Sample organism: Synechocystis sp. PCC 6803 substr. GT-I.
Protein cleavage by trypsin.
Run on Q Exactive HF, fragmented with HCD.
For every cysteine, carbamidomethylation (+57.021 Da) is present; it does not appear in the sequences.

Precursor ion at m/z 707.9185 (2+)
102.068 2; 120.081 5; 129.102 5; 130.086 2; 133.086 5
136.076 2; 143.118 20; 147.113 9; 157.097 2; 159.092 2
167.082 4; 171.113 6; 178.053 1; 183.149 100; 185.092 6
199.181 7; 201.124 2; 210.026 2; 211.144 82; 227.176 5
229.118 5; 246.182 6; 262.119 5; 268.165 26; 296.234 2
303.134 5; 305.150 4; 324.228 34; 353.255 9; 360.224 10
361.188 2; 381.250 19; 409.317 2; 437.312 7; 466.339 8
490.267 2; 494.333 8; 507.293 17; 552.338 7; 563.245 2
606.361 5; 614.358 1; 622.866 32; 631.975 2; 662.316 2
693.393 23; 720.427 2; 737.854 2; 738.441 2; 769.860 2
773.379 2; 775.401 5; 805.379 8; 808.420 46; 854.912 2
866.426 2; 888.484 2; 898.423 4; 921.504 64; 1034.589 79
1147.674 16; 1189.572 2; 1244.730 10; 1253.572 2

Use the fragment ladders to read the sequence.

The 2+ precursor at m/z 707.9185 corresponds to a neutral mass of 1413.822 Da.

y series from the C-terminal end, starting value H2O + H+ (19.018):
y1 147.113: +128.095 = K
y2 246.182: +99.069 = V
y3 360.224: +114.042 = N
y4 507.293: +147.069 = F
y5 606.361: +99.068 = V
y6 693.393: +87.032 = S
y7 808.420: +115.027 = D
y8 921.504: +113.084 = L/I
y9 1034.589: +113.085 = L/I
y10 1147.674: +113.085 = L/I
y11 1244.730: +97.056 = P
Delta mass, final y ion to intact peptide (MH+): 170.10 = a mass that would fit A + V, or G + L/I

b series | from N-terminus | start H+ (1.007):
b2 171.113: +170.106 = a mass that would fit A + V, or G + L/I
b3 268.165: +97.052 = P
b4 381.250: +113.085 = L/I
b5 494.333: +113.083 = L/I

Result: [gap 170.106]PLLLDSVFNVK, incomplete where a mass is shown. L is written for L/I.

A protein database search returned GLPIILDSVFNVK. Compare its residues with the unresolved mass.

- GL: calculated 170.106, observed 170.106
Calculated mass 1413.823 Da; observed 1413.822 Da.

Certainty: confident, 99%
Assignments:
120.081  imm F
129.102  y1-H2O
130.086  y1-NH3
143.118  a2
147.113  y1
171.113  b2
183.149  int(LP-CO)
199.181  int(II-CO)
201.124  int(LD-CO)
211.144  int(LP)
227.176  int(II)
229.118  int(LD)
246.182  y2
262.119  int(FN)
268.165  b3
324.228  int(LPI)
353.255  a4
360.224  y3
361.188  int(VFN)
381.250  b4
437.312  int(LPII)
466.339  a5
490.267  y4-NH3
494.333  b5
507.293  y4
552.338  int(PIILD)
606.361  y5
614.358  y11-NH3(2+)
622.866  y11(2+)
693.393  y6
808.420  y7
921.504  y8
1034.589  y9
1147.674  y10
1244.730  y11